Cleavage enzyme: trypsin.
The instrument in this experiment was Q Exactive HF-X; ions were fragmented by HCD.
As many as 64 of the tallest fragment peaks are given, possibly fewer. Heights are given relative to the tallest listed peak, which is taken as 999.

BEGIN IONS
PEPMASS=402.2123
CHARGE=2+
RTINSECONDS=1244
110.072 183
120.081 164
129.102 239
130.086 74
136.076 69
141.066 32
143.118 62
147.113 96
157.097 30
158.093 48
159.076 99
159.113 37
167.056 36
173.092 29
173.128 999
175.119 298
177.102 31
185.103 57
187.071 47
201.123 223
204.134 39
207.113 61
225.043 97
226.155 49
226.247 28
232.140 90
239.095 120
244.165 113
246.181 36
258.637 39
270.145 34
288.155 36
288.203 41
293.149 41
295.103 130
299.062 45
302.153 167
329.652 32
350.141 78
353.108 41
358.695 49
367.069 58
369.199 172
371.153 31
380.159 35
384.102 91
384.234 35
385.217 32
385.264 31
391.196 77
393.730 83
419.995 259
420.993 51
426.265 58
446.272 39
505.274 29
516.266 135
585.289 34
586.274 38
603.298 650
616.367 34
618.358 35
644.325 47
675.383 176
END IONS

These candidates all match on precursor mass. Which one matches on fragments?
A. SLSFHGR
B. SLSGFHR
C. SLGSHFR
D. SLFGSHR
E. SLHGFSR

Answer: A
How many b and y ions match? 10 for A, 8 for B, 5 for C, 5 for D and 5 for E.

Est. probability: 0.99
Fragment matches: 110.072 (immonium H); 120.081 (immonium F); 158.093 (y1-NH3); 173.128 (a2); 175.119 (y1); 201.123 (b2); 232.140 (y2); 258.637 (y4 2+); 270.145 (b3-H2O); 288.155 (b3); 293.149 (y5-H2O 2+); 302.153 (y5 2+); 358.695 (y6 2+); 369.199 (y3); 516.266 (y4); 585.289 (y5-H2O); 586.274 (y5-NH3); 603.298 (y5)